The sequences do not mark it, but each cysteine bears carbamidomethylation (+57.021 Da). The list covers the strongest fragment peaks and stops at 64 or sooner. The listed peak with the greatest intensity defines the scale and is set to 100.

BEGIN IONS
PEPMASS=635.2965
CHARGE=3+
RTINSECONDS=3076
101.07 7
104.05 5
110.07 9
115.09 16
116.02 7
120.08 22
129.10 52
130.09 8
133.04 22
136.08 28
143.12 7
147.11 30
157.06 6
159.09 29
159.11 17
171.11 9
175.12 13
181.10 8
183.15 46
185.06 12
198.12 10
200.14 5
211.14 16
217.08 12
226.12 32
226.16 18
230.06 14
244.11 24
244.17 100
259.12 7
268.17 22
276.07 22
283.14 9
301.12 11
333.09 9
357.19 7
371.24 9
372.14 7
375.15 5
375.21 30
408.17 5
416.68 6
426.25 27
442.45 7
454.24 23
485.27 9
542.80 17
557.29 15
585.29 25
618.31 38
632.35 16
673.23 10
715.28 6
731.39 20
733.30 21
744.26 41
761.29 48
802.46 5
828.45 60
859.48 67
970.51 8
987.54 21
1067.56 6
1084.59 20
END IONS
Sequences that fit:
  CDGKDNAVDTPIGWMPK	secure
Mods: only the fixed ones | Molecular formula: C81H126N22O27S2 | Calculated mass: 1902.8604 Da | Precursor mass error: +3.8 ppm | Backbone bonds with an ion: 9 of 16 | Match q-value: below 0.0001 | Source protein: Phosphoenolpyruvate carboxykinase [GTP] (pckG, A0A0B7H049) | Location: 528-544
Peak labels:
y(1): 147.11
y(2): 244.17
y(3): 375.21
y(5): 618.31
y(6): 731.39
y(7): 828.45
b(2): 276.07
b(3): 333.09
b(7): 761.29
y(1)-H2O: 129.10
y(1)-NH3: 130.09
y(2)-H2O: 226.16
b(6)-NH3: 673.23
b(7)-NH3: 744.26
b(7)-H2O(2+): 372.14
a(1): 133.04
int. PIG: 268.17
int. DNA: 301.12
int. IGW: 357.19
int. GWM: 375.15
int. PIGW: 454.24
int. PIGWM: 585.29
imm. M: 104.05
imm. W: 159.09

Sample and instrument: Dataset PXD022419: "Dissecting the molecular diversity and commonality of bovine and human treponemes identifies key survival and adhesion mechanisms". Conditions of this sample: material: cell pellet. The proteins underwent trypsin digestion. Instrument of acquisition: Q Exactive.